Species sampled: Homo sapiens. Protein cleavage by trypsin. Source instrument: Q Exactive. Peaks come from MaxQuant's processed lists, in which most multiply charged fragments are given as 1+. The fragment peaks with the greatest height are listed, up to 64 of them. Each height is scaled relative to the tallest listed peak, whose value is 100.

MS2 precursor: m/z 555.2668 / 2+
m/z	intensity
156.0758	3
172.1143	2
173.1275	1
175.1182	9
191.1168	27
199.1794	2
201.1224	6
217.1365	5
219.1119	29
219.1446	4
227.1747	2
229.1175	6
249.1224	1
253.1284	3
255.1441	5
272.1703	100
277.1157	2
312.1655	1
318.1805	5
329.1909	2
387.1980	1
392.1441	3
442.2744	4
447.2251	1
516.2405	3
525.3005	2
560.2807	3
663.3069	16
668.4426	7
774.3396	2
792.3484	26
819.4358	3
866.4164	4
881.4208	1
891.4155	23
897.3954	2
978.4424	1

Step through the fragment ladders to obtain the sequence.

In neutral form, the 2+ precursor at m/z 555.2668 has a mass of 1108.519 Da.

y ladder (C-terminus first), start = water + proton (19.018):
y1 175.1182: +156.1004 = R
y2 272.1703: +97.0521 = P
y3 387.1980: +115.0277 = D
y4 516.2405: +129.0425 = E
y5 663.3069: +147.0664 = F
y6 792.3484: +129.0415 = E
y7 891.4155: +99.0671 = V
Gap between the last y ion and the whole peptide (MH+): 218.11 = tentatively A + F, order unknown

b-ion series, N-terminus onward, starting at 1.007 (a proton):
b2 219.1119: +218.1046 = tentatively A + F, order unknown
b3 318.1805: +99.0686 = V
b4 447.2251: +129.0446 = E

The steps fix (218.1046 Da)VEFEDPR, where a mass stands for residues that they leave open.

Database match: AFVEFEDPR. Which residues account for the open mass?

AF accounts for the 218.1046 gap (calc. 218.106).
Peptide mass: 1108.519 Da (calculated).

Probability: 99%
What each peak is: 175.1182 -> y1+, 191.1168 -> a2+, 201.1224 -> VE-CO internal, 219.1119 -> b2+, 229.1175 -> VE internal, 249.1224 -> EF-CO internal, 255.1441 -> y2-NH3+, 272.1703 -> y2+, 277.1157 -> EF internal, 318.1805 -> b3+, 387.1980 -> y3+, 392.1441 -> FED internal, 447.2251 -> b4+, 516.2405 -> y4+, 663.3069 -> y5+, 774.3396 -> y6-H2O+, 792.3484 -> y6+, 891.4155 -> y7+